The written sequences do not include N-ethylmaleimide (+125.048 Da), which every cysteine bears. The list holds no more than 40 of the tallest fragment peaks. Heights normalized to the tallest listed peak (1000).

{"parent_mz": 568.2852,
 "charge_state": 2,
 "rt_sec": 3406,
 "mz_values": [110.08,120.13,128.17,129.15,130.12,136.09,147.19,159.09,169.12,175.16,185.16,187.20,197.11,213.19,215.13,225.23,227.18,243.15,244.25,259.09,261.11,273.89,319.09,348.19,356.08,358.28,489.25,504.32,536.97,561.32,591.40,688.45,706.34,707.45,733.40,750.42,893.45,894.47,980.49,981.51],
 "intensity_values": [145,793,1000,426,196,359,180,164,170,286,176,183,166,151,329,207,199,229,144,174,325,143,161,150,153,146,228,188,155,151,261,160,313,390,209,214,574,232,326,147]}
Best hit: (+42.01)-LSGEAFDINK [0.75]
Measured neutral mass: 1134.556 Da
Ions assigned: immonium F = 120.13 | a1 = 128.17 | y1 = 147.19 | a2 = 215.13 | b2-H2O = 225.23 | b2 = 243.15 | y2 = 261.11 | y4 = 489.25 | y6 = 707.45 | y8 = 893.45 | y8 isotope = 894.47 | y9 = 980.49 | y9 isotope = 981.51

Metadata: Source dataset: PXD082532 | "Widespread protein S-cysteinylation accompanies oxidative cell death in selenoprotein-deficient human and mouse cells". Species in the dataset: Homo sapiens and Mus musculus. The sample: extract: in-gel tryptic digest. The peptides come from proteins digested with trypsin. The measurements used Orbitrap Fusion Lumos as the mass spectrometer and HCD for fragmentation. Low-resolution MS/MS; allow 0.5 m/z on fragment masses.